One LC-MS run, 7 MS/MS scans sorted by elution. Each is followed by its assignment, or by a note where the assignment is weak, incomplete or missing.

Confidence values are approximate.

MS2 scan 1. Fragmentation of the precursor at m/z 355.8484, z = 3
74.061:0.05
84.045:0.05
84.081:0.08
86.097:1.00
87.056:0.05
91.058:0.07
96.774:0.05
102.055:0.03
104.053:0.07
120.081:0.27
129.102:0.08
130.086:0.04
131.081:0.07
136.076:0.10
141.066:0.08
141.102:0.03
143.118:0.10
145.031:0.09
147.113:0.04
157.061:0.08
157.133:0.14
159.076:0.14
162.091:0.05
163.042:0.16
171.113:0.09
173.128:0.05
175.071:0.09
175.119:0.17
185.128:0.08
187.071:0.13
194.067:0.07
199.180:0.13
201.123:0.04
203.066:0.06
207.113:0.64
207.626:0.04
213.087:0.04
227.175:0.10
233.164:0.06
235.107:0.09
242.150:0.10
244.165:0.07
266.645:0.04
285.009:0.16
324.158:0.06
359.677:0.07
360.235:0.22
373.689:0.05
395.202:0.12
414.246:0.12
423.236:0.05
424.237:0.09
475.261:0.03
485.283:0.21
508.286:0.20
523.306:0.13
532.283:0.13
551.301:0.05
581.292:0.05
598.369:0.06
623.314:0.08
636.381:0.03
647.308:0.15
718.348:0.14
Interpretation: SFIADGNK[+58.0055]R (moderate)
Precursor neutral mass: 1064.523 Da
Peak identities: 86.097 immonium L/I, 87.056 immonium N, 120.081 immonium F, 175.119 y1, 207.113 a2, 235.107 b2, 266.645 y4(2+), 324.158 y5(2+), 359.677 y6(2+), 475.261 y3, 532.283 y4, 647.308 y5, 718.348 y6

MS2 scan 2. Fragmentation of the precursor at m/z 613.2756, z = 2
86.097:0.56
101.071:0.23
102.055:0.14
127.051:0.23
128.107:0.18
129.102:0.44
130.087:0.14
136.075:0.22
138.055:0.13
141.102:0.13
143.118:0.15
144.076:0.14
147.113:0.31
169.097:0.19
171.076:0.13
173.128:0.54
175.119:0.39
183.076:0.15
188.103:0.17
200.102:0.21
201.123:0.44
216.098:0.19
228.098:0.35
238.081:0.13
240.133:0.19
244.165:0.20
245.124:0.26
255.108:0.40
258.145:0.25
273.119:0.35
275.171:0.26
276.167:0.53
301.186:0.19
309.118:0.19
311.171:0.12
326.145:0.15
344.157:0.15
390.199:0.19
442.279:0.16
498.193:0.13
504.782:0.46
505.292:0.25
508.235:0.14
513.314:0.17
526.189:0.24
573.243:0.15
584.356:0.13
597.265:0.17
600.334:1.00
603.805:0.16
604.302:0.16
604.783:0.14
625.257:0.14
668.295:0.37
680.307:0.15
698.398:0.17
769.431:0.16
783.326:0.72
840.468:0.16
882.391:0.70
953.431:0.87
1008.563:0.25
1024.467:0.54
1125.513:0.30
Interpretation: [+57.0215]-NTAVDYNDTR (moderate)
Precursor neutral mass: 1224.537 Da
Peak identities: 136.075 immonium Y, 144.076 a1, 175.119 y1, 245.124 a2, 255.108 b2-H2O, 273.119 b2, 276.167 y2, 326.145 b3-H2O, 344.157 b3, 668.295 y5, 783.326 y6, 882.391 y7, 953.431 y8

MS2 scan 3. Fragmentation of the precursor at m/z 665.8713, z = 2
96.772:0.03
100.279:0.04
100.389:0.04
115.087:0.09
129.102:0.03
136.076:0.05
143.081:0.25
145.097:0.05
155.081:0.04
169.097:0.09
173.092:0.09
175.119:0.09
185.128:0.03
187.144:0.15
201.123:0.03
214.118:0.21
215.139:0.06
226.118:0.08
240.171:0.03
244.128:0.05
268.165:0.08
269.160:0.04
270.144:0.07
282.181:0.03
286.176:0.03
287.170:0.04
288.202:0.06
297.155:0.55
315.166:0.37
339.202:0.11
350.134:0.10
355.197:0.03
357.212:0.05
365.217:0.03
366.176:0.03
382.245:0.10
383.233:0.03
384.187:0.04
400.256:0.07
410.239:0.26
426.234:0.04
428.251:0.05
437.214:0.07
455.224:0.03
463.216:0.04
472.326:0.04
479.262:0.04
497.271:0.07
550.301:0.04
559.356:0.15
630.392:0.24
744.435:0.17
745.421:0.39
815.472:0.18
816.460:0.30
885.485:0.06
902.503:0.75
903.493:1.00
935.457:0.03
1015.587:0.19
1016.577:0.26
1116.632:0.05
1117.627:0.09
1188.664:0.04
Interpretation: AAATISAN[+0.9840]ASAIIR (very high)
Formula: C56H99N17O20
Error: +2.1 ppm
Bond coverage: 11 of 13
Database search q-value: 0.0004
Precursor neutral mass: 1329.728 Da
Peak identities: 115.087 a2, 143.081 b2, 145.097 internal-AT-CO, 155.081 internal-AT-H2O, 173.092 internal-AT, 175.119 y1, 185.128 internal-AI, 187.144 internal-TI-CO, 201.123 internal-IS, 214.118 b3, 215.139 internal-TI, 226.118 internal-AAT-H2O, 244.128 internal-AAT, 268.165 internal-ATI-H2O, 286.176 internal-ATI, 287.170 a4, 288.202 y2, 297.155 b4-H2O, 315.166 b4, 357.212 internal-AATI, 400.256 a5, 410.239 b5-H2O, 428.251 b5, 472.326 y4, 497.271 b6-H2O, 550.301 y11-H2O(2+), 559.356 y5, 630.392 y6, 745.421 y7, 816.460 y8, 885.485 y9-H2O, 903.493 y9, 1016.577 y10, 1117.627 y11, 1188.664 y12

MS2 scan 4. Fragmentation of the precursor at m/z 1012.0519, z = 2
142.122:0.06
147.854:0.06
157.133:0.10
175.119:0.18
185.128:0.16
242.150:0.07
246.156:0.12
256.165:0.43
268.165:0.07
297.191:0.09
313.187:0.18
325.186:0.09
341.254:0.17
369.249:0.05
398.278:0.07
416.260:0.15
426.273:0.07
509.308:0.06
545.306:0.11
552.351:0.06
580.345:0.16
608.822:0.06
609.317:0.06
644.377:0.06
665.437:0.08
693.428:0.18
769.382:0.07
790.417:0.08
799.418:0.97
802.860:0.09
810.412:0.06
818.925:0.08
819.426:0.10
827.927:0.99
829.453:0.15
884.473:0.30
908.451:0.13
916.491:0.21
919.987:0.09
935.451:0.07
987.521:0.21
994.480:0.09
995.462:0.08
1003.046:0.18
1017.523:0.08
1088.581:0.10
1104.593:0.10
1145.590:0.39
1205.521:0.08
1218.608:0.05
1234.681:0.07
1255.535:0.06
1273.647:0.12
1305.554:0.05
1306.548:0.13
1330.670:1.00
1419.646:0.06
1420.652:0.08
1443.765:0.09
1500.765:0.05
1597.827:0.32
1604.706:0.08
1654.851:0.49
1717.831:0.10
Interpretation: LAAIGPGIGQGTASGGAVEGIAR (very high)
Formula: C86H147N27O29
Error: +1.7 ppm
Bond coverage: 17 of 22
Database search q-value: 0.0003
Precursor neutral mass: 2022.089 Da
Peak identities: 157.133 a2, 175.119 y1, 185.128 b2, 242.150 internal-AIG, 246.156 y2, 256.165 b3, 268.165 internal-IGP, 313.187 internal-AAIG, 325.186 internal-IGPG, 341.254 a4, 369.249 b4, 398.278 a5, 416.260 y4, 426.273 b5, 545.306 y5, 552.351 a7, 580.345 b7, 644.377 y6, 665.437 a8, 693.428 b8, 790.417 y18-H2O(2+), 799.418 y18(2+), 818.925 y19-H2O(2+), 819.426 y19-H2O(2+) M+1, 827.927 y19(2+), 829.453 y9, 884.473 y20(2+), 916.491 y10, 919.987 y21(2+), 987.521 y11, 1003.046 precursor-H2O(2+), 1145.590 y13, 1273.647 y14, 1330.670 y15, 1443.765 y16, 1500.765 y17, 1597.827 y18, 1654.851 y19

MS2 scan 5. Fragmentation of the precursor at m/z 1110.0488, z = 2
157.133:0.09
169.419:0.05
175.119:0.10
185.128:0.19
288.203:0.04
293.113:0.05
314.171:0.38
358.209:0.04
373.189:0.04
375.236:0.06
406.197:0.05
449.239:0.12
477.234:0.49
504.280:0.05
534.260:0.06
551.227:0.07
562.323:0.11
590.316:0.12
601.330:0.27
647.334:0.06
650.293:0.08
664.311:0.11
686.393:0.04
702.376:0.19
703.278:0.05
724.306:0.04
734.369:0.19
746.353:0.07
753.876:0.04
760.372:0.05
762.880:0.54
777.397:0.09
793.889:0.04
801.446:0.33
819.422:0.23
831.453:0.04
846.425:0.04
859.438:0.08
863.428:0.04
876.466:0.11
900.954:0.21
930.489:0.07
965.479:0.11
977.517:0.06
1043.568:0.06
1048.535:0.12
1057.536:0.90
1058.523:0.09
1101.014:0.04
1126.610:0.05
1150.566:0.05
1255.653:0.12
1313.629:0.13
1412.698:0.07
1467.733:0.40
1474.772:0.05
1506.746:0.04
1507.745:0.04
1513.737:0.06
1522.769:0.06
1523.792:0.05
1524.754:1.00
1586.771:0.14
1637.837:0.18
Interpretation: no confident match
Precursor neutral mass: 2218.083 Da

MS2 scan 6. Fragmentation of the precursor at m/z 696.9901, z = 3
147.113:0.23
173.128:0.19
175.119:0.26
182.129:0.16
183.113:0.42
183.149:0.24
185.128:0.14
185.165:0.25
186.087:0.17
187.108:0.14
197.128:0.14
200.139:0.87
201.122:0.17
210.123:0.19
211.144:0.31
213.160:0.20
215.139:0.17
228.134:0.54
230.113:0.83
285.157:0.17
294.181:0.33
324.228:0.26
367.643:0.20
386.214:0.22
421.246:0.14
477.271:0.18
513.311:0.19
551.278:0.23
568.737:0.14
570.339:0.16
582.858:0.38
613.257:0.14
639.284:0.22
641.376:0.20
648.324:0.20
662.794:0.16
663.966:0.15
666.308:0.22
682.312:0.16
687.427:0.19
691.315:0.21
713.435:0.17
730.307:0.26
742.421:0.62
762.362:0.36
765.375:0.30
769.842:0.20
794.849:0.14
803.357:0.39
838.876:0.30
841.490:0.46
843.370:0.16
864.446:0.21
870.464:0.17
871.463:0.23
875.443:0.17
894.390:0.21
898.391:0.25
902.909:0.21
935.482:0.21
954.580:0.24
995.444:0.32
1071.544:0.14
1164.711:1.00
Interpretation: VGQQAPDFTATAVVDQEFK, carrying a calcium ion in place of two protons (+37.947 Da) at an undetermined site (high)
Precursor neutral mass: 2087.948 Da
Peak identities: 147.113 y1, 285.157 b3, 294.181 y2, 551.278 y4, 663.966 y18(3+), 666.308 y5, 691.315 precursor-NH3(3+), 765.375 y6, 794.849 y14-NH3(2+), 803.357 y14(2+), 838.876 y15(2+), 864.446 y7, 894.390 y16-NH3(2+), 902.909 y16(2+), 935.482 y8, 995.444 y18(2+)

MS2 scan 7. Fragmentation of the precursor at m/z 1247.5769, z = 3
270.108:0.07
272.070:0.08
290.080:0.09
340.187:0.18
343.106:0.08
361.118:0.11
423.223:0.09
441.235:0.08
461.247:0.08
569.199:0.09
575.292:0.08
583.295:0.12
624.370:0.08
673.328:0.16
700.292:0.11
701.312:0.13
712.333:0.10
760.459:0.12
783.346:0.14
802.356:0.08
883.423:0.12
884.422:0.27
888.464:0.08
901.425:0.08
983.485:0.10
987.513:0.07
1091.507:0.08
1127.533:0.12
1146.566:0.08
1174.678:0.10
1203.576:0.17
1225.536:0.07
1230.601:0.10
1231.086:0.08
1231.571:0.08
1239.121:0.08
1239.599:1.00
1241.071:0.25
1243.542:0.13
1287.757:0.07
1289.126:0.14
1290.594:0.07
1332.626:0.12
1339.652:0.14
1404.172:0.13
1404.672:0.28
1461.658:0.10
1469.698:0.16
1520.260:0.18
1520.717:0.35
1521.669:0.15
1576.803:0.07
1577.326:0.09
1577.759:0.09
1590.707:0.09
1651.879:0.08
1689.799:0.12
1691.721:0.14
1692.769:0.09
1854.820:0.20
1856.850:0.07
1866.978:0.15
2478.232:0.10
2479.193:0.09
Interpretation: EC[+57.0215]APELTMETVPSLNLVYTEEEGYVTAEHAEAR at M+2 (very high)
Formula: C160H248N40O59S2
Bond coverage: 19 of 32
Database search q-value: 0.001
Precursor neutral mass: 3739.709 Da (M+2 peak)
Peak identities: 272.070 b2-H2O, 290.080 b2, 340.187 internal-PEL, 343.106 b3-H2O, 361.118 b3, 441.235 internal-PELT, 569.199 b5-H2O, 583.295 y5, 624.370 internal-PSLNLV, 700.292 b6, 712.333 y6, 783.346 b7-H2O, 884.422 y8, 983.485 y9, 1146.566 y10, 1203.576 y11, 1230.601 y22-H2O(2+), 1231.086 y22-NH3(2+), 1239.599 y22(2+), 1243.542 b11-H2O, 1289.126 y23(2+), 1332.626 y12, 1339.652 y24(2+), 1404.172 y25(2+), 1404.672 y25(2+) M+1, 1461.658 y13, 1469.698 y26(2+), 1590.707 y14, 1689.799 y30(2+), 1691.721 y15, 1854.820 y16

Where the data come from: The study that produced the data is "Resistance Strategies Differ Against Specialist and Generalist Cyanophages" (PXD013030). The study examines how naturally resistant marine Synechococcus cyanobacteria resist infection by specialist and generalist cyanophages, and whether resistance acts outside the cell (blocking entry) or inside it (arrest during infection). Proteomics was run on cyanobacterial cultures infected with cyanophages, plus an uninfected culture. Experimental condition: organism: Synechococcus; treatment: cyanophage infection. Digestion was done with trypsin. Instrument used: Q Exactive. Fragmentation used: HCD.